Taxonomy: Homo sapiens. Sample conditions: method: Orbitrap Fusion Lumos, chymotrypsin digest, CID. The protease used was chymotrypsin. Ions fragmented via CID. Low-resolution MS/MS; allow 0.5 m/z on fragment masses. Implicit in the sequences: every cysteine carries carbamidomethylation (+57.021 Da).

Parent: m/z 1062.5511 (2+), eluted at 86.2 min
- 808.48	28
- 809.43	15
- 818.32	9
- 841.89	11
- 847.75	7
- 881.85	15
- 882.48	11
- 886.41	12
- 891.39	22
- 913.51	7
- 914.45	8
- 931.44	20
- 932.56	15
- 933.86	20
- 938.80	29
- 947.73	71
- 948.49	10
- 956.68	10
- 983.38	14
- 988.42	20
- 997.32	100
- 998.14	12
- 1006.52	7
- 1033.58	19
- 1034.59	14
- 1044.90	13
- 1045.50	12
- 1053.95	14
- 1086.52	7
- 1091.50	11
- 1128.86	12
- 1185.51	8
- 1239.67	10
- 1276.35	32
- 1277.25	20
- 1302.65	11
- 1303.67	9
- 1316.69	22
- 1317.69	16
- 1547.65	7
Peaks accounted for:
1091.50	y10
1316.69	y12 +PK
956.68	y17 2+
808.48	b7
1033.58	b9 +PK
1302.65	b12 +PGD
997.32	b18 2+
947.73	b17 2+ or y17-H2O 2+
809.43	b7 13C
1034.59	b9 13C
1303.67	b12 13C
1317.69	y12 13C
ID: VLAQVCHPKPGDEDFSIVL (strong)
Mods: only the fixed ones | Calculated mass: 2123.0721 Da | Mass error: +7.3 ppm | Matched intensity: 46% | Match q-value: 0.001 | Source protein: IgGFc-binding protein (FCGBP, Q9Y6R7) | Protein positions: 4881-4899 | Organism: Homo sapiens | Measured neutral mass: 2123.088 Da